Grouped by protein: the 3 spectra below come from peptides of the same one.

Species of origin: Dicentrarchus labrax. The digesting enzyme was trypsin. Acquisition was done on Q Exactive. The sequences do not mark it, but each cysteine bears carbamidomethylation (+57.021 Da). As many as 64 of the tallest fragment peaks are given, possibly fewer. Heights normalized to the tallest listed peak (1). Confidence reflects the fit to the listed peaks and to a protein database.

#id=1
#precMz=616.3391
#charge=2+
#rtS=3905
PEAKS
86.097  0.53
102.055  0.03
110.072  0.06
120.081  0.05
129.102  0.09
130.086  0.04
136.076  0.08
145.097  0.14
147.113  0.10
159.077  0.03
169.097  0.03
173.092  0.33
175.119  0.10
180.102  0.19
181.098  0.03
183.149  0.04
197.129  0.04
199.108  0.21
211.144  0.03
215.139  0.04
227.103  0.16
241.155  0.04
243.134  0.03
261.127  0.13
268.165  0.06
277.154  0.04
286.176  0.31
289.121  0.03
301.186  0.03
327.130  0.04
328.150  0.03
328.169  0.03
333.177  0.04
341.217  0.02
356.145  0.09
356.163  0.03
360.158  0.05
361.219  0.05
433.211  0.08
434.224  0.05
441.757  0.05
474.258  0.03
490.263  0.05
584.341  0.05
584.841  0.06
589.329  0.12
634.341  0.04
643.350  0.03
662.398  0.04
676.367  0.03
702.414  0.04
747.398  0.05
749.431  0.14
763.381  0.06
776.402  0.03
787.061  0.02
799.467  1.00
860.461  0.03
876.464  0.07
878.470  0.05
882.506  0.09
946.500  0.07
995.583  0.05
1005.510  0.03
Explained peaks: 175.119: y1, 361.219: y3, 490.263: y4, 589.329: y5, 702.414: y6, 799.467: y7, 946.500: y8, 173.092: b2, 286.176: b3, 433.211: b4, 643.350: b6, 882.506: y8-CH4SO, 995.583: y9-CH4SO, 268.165: b3-H2O, 145.097: a2, 584.341: precursor-CH4SO++, 183.149: int PI-CO, 211.144: int PI, 261.127: int LM[Oxidation], 86.097: imm. L/I, 102.055: imm. E, 584.841: precursor-CH4SO++ isotope
Candidate sequences:
1) TALM[Oxidation]PIVESVR	secure, 99%

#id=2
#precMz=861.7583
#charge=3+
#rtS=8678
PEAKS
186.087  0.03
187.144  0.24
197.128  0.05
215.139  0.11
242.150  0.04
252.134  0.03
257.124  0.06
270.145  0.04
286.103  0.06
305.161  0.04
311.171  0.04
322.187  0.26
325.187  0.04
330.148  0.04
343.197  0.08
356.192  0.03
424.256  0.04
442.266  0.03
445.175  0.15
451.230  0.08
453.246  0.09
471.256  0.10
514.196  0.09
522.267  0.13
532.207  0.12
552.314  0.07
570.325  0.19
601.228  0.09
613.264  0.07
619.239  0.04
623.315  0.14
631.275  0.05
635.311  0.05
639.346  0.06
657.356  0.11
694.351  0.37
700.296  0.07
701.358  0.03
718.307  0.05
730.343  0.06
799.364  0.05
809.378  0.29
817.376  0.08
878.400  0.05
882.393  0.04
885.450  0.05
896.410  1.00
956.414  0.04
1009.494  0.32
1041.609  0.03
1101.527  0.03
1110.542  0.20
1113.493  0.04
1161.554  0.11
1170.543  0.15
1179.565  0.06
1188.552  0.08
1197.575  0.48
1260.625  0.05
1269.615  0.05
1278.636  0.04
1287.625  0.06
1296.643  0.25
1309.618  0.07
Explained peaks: 322.187: y2, 451.230: y3, 522.267: y4, 623.315: y5, 694.351: y6, 809.378: y7, 896.410: y8, 1009.494: y9, 1110.542: y10, 1197.575: y11, 1296.643: y12, 215.139: b2, 343.197: b3, 471.256: b5, 570.325: b6, 657.356: b7, 885.450: b9, 1101.527: b11, 1188.552: b12, 1287.625: b13, 305.161: y2-NH3, 878.400: y8-H2O, 1179.565: y11-H2O, 1278.636: y12-H2O, 197.128: b2-H2O, 325.187: b3-H2O, 453.246: b5-H2O, 552.314: b6-H2O, 639.346: b7-H2O, 1170.543: b12-H2O, 1269.615: b13-H2O, 187.144: a2, 186.087: int QG, 242.150: int LQ, 257.124: int QGA, 330.148: int PMT, 356.192: int QGAV, 445.175: int PMTD, 532.207: int PMTDS, 631.275: int PMTDSV
Candidate sequences:
1) TLQGAVSPMTDSVVSTISDATAEFR	secure, 99%

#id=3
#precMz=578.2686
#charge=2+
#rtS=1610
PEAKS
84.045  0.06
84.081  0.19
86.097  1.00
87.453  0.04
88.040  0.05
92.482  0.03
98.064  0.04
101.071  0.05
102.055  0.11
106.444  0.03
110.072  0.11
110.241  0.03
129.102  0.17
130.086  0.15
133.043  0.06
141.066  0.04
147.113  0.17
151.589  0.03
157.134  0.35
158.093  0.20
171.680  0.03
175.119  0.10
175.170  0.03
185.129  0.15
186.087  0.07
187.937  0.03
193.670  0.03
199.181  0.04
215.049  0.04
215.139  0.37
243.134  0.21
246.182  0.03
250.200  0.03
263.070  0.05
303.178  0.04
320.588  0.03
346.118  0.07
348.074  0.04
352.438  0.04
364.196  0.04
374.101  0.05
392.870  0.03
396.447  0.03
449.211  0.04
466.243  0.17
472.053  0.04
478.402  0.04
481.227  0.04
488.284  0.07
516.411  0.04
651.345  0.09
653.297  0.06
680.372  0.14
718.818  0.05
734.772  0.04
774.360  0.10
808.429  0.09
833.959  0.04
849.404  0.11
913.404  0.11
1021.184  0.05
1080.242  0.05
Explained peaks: 147.113: y1, 246.182: y2, 488.284: y4, 651.345: y5, 913.404: y7, 243.134: b2, 129.102: y1-H2O, 130.086: y1-NH3, 849.404: y7-CH4SO, 215.139: a2, 84.045: imm. E-H2O, 84.081: imm. K-NH3, 86.097: imm. L/I, 88.040: imm. D, 101.071: imm. Q, 102.055: imm. E
Candidate sequences:
1) LEDM[Oxidation]YNQVK	probable, 95%

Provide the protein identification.
Apolipoprotein A-I (LOC127362115, A0A8P4GDQ8).

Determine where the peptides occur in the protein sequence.
LEDMYNQVK (70-78), TLQGAVSPMTDSVVSTISDATAEFR (79-103), TALMPIVESVR (181-191).

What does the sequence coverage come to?
They cover 17% of the protein, 45 of its 263 residues.